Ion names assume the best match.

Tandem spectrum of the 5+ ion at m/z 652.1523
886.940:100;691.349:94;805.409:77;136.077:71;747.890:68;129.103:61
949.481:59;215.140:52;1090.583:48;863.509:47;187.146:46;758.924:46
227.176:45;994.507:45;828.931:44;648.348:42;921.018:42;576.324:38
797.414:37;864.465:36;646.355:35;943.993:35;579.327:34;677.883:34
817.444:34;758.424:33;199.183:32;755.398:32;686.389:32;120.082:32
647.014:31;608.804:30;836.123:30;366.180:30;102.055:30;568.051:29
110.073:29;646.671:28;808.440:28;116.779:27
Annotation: [(102.055, "imm E"), (110.073, "imm H"), (136.077, "imm Y"), (366.180, "b(3)"), (576.324, "y(9)^2"), (579.327, "b(11)^2"), (677.883, "b(13)-NH3^2"), (686.389, "b(13)^2"), (691.349, "b(6)"), (747.890, "y(12)^2"), (805.409, "y(13)^2"), (886.940, "y(14)^2")]
Rank 1: DIHPEVGKIPAITLYDIDDLREVVDQHR
Estimated confidence: fairly confident
Cleavages seen: 8 of 27; From protein: Glutamyl-tRNA reductase (hemA, A0A8S0W3J2); Position in protein: 284-311; Species: Acididesulfobacillus acetoxydans; Precursor neutral mass: 3255.725 Da

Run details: The biological source of the sample is Acididesulfobacillus acetoxydans. Sample details: strain: DSM 29876; material: cells; medium: anoxic basal medium with glycerol and yeast extract; time: mid-exponential phase; treatment: nitrate as electron acceptor (20 mM nitrate). Proteins were proteolysed with trypsin. The peptide ions were fragmented by HCD; the mass spectrometer was Orbitrap Exploris 480.